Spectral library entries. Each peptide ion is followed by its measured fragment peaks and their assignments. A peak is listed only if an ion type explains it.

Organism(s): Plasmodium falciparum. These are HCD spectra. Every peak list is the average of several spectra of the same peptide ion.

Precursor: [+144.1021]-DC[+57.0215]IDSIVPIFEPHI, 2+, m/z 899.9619
m/z 110.072; i 28; annotation imm H
m/z 145.109; i 24; annotation whole tag
m/z 183.150; i 18; annotation PI-CO internal
m/z 207.124; i 21; annotation PH-CO internal
m/z 211.145; i 19; annotation PI internal
m/z 227.103; i 9; annotation EP internal
m/z 235.120; i 98; annotation PH internal
m/z 260.137; i 15; annotation b(1)
m/z 269.161; i 66; annotation y(2)
m/z 358.214; i 10; annotation PIF internal
m/z 366.214; i 100; annotation y(3)
m/z 420.168; i 29; annotation b(2)
m/z 477.247; i 12; annotation y(4)-H2O
m/z 487.257; i 18; annotation PIFE internal
m/z 505.258; i 12; annotation a(3)
m/z 533.252; i 21; annotation b(3)
m/z 648.280; i 64; annotation b(4)
m/z 717.301; i 42; annotation b(5)-H2O
m/z 735.312; i 62; annotation b(5)
m/z 820.401; i 15; annotation a(6)
m/z 830.385; i 53; annotation b(6)-H2O
m/z 848.397; i 37; annotation b(6)
m/z 852.464; i 23; annotation y(7)
m/z 947.465; i 57; annotation b(7)
Conf.: very strong

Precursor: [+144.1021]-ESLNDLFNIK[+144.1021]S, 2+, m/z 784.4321
m/z 145.107; i 74; annotation whole tag
m/z 173.128; i 11; annotation SL-CO internal
m/z 201.123; i 14; annotation SL internal
m/z 228.134; i 14; annotation LN internal
m/z 229.118; i 10; annotation DL internal
m/z 230.077; i 11; annotation ND internal
m/z 246.156; i 34; annotation a(1)
m/z 262.118; i 13; annotation FN internal
m/z 274.152; i 52; annotation b(1)
m/z 343.158; i 14; annotation LND internal
m/z 361.184; i 44; annotation b(2)
m/z 378.247; i 99; annotation y(2)
m/z 446.274; i 26; annotation a(3)
m/z 474.268; i 25; annotation b(3)
m/z 491.331; i 29; annotation y(3)
m/z 588.309; i 27; annotation b(4)
m/z 605.376; i 27; annotation y(4)
m/z 686.313; i 11; annotation b(5)-NH3
m/z 703.338; i 100; annotation b(5)
m/z 752.443; i 20; annotation y(5)
m/z 816.422; i 34; annotation b(6)
m/z 865.528; i 14; annotation y(6)
m/z 963.489; i 11; annotation b(7)
m/z 1077.531; i 14; annotation b(8)
Conf.: very strong

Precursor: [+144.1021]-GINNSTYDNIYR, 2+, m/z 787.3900
m/z 136.076; i 48; annotation imm Y
m/z 145.108; i 63; annotation whole tag
m/z 158.092; i 20; annotation y(1)-NH3
m/z 175.118; i 100; annotation y(1)
m/z 202.129; i 38; annotation b(1)
m/z 228.134; i 19; annotation IN internal
m/z 287.219; i 32; annotation a(2)
m/z 315.214; i 34; annotation b(2)
m/z 429.256; i 31; annotation b(3)
m/z 543.298; i 19; annotation b(4)
m/z 565.311; i 61; annotation y(4)
m/z 778.878; i 66; annotation parent-NH3(2+)
m/z 944.444; i 30; annotation y(7)
m/z 1009.464; i 18; annotation b(8)
m/z 1031.470; i 21; annotation y(8)
m/z 1145.519; i 19; annotation y(9)
m/z 1146.520; i 20; annotation y(9) M+1
m/z 1259.557; i 31; annotation y(10)
Conf.: very strong